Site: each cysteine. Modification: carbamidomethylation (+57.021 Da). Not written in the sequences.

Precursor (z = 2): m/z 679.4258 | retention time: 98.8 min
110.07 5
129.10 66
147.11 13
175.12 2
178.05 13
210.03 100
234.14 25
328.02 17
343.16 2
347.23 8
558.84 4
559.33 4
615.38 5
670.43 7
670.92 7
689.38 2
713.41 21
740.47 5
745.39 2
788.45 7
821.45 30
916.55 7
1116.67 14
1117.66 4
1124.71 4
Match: KLSLKVNEVLSK (very high, 99%)
Modified residues: none
Chemical formula: C61H112N16O18
Monoisotopic mass: 1356.8341 Da
Cleavages seen: 8 of 11
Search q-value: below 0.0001
Protein match: Phosphoribosylaminoimidazole-succinocarboxamide synthase (purC, Q88NG9)
Species: Pseudomonas putida
Marked peaks: y1-H2O (129.10), y1 (147.11), y2 (234.14), int VNE (343.16), y3 (347.23), y10++ (558.84), y11++ (615.38), parent-H2O++ (670.43), parent-NH3++ (670.92), y6 (689.38), y7 (788.45), y8 (916.55), y10 (1116.67), b10 (1124.71)

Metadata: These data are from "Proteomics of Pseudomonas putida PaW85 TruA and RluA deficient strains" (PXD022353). The sample was prepared from Pseudomonas putida KT2440. Experimental condition: strain: PaW85 (KT2440 isogenic); material: whole cells; genotype: truA deletion; medium: M9 glucose + casamino acids; time: mid-log phase. Protease for the digest: trypsin. Instrument | LTQ Orbitrap XL.